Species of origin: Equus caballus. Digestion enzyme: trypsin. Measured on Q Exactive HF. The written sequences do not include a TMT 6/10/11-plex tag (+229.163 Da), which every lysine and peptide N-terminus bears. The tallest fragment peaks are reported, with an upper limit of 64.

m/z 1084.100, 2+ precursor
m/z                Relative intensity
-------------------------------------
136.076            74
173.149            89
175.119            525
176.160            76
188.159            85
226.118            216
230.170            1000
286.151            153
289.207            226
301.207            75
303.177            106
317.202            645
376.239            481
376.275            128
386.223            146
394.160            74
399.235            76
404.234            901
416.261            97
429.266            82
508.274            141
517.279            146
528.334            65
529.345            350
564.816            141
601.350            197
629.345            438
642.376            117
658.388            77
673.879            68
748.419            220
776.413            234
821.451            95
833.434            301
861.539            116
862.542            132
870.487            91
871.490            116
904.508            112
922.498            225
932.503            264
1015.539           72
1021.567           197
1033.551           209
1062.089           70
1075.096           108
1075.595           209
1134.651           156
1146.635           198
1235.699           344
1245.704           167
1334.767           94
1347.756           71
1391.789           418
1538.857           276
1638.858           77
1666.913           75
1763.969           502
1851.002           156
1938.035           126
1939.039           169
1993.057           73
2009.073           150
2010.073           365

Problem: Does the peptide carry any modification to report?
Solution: No.

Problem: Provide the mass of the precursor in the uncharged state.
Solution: Take the m/z, subtract 1.00728, multiply what remains by 2, and you get 2166.185 Da.

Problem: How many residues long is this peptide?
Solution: The peptide has 17 residues.

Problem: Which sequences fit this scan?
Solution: SSPQFGVTLVTYELLQR (0.99)

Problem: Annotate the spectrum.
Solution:
175.119,y1
303.177,y2
416.261,y3
529.345,y4
658.388,y5
821.451,y6
922.498,y7
1021.567,y8
1134.651,y9
1235.699,y10
1334.767,y11
1391.789,y12
1538.857,y13
1666.913,y14
1763.969,y15
1851.002,y16
317.202,b1
404.234,b2
629.345,b4
776.413,b5
833.434,b6
932.503,b7
1033.551,b8
1146.635,b9
1245.704,b10
1638.858,b13
286.151,y2-NH3
399.235,y3-NH3
386.223,b2-H2O
1015.539,b8-H2O
289.207,a1
376.239,a2
601.350,a4
748.419,a5
904.508,a7
1075.096,prec-H2O^2
1075.595,prec-NH3^2
226.118,int(PQ)
394.160,int(TYE)
136.076,Imm-Y
230.170,tag ion

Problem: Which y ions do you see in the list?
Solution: y1, y2, y3, y4, y5, y6, y7, y8, y9, y10, y11, y12, y13, y14, y15 and y16.

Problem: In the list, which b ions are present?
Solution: b1, b2, b4, b5, b6, b7, b8, b9, b10 and b13.

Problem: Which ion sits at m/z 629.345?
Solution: Peak at m/z 629.345, assigned b4: the first 4 residues (SSPQ), charge 1+.